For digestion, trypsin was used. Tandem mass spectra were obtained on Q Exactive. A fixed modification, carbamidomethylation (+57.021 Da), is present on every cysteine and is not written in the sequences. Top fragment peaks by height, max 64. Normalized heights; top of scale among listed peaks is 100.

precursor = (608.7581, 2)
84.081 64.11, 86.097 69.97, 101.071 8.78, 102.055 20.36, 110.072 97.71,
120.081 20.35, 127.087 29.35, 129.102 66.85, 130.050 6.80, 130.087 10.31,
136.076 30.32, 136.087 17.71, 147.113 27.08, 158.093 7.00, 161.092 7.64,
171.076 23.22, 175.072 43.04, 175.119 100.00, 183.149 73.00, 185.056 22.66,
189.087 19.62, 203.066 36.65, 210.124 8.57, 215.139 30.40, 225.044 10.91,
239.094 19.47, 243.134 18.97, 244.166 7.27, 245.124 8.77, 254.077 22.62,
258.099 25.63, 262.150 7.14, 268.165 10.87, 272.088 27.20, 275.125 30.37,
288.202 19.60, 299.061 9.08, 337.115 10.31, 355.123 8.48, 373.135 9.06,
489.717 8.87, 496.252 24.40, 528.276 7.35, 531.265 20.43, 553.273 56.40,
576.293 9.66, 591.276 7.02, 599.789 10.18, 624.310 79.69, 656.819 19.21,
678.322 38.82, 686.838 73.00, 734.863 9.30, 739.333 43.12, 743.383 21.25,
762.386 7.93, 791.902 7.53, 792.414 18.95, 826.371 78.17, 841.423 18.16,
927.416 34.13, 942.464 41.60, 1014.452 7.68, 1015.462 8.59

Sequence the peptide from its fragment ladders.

The precursor has m/z 608.7581 and charge 2+, which gives a neutral mass of 1215.502 Da.

From a start of water plus a proton (19.018), the y ions read from the C-terminal end:
y1 175.119: +156.101 = R
y2 262.150: +87.031 = S
y4 496.252: +234.102 = perhaps A + Y, or F + S, or H + P (order unknown)
y5 553.273: +57.021 = G
y6 624.310: +71.037 = A
y7 739.333: +115.023 = D
y8 826.371: +87.038 = S
y9 927.416: +101.045 = T
y10 1014.452: +87.036 = S
Subtracting the last y ion from MH+: 202.06 = perhaps D + S (order unknown)

Result: (202.06 Da)STSDAG(234.102 Da)SR, incomplete where a mass is shown.

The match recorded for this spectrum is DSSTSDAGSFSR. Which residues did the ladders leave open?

202.06: DS, 202.059 by calculation
234.102: SF, 234.100 by calculation
The whole peptide comes to 1215.500 Da, against 1215.502 measured.

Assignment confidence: confident
Identified fragments:
y1	175.119
y2	262.150
y4	496.252
y5	553.273
y6	624.310
y7	739.333
y8	826.371
y9	927.416
y10	1014.452
b2	203.066
y1-NH3	158.093
y2-NH3	245.124
b2-H2O	185.056
b3-H2O	272.088
b4-H2O	373.135
a2	175.072
immonium F	120.081
y10 iso1	1015.462